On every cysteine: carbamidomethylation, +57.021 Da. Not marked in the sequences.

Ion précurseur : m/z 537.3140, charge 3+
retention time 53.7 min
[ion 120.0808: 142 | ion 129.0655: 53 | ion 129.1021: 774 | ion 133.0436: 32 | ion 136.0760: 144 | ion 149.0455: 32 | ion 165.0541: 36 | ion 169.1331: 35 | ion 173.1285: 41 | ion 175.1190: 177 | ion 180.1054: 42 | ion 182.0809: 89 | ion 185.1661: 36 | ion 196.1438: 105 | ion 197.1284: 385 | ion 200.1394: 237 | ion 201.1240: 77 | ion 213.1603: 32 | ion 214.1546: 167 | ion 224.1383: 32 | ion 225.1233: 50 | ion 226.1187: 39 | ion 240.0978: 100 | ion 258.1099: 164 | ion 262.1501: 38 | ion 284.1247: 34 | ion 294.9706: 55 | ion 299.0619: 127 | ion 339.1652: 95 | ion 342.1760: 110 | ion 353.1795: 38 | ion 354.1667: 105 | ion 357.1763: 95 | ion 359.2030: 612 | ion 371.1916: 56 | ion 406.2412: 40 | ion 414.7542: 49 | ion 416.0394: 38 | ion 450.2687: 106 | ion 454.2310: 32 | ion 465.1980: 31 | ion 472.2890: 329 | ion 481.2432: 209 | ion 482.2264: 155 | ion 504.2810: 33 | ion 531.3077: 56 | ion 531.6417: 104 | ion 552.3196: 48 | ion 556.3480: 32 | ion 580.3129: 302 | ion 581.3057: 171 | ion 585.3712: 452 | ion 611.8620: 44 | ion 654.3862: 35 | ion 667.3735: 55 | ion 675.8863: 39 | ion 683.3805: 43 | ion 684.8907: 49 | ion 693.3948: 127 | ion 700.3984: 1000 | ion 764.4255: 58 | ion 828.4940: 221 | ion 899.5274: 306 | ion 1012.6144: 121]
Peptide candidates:
* QLEQVIAKDLLPSR: 99%
Monoisotopic mass: 1608.9199 Da; Matched intensity: 69%; Backbone bonds with an ion: 12 of 13; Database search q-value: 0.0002; Protein: Fibrinogen alpha chain (FGA, P02671); Species: Homo sapiens; Residues whose order the peaks leave open: Q1-L2
Peak identities:
y1 175.1190
y2 262.1501
y3 359.2030
y3++ 180.1054
y4 472.2890
y5 585.3712
y6 700.3984
y7 828.4940
y7++ 414.7542
y8 899.5274
y8++ 450.2687
y9 1012.6144
y10++ 556.3480
y12++ 684.8907
b3 371.1916
y3-NH3 342.1760
y7-NH3++ 406.2412
y11-NH3++ 611.8620
y12-H2O++ 675.8863
b2-H2O 224.1383
b2-NH3 225.1233
b3-H2O 353.1795
b3-NH3 354.1667
b4-H2O 481.2432
b4-NH3 482.2264
b5-H2O 580.3129
b6-H2O 693.3948
b7-H2O 764.4255
b9-H2O++ 504.2810
a2 214.1546
prec-H2O+++ 531.3077
prec-NH3+++ 531.6417
internal VI-CO 185.1661
internal AK 200.1394
internal VI 213.1603
internal EQ-H2O 240.0978
internal EQ 258.1099
internal EQV-H2O 339.1652
internal EQV 357.1763

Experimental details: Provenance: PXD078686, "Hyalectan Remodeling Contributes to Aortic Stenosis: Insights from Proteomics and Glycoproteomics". The sample was taken from Homo sapiens. Sample conditions: material: aortic valve leaflet; extract: 4 M guanidine hydrochloride extract (core matrisome), deglycosylated. Cleaved with trypsin. Data were collected with HCD fragmentation on Q Exactive HF.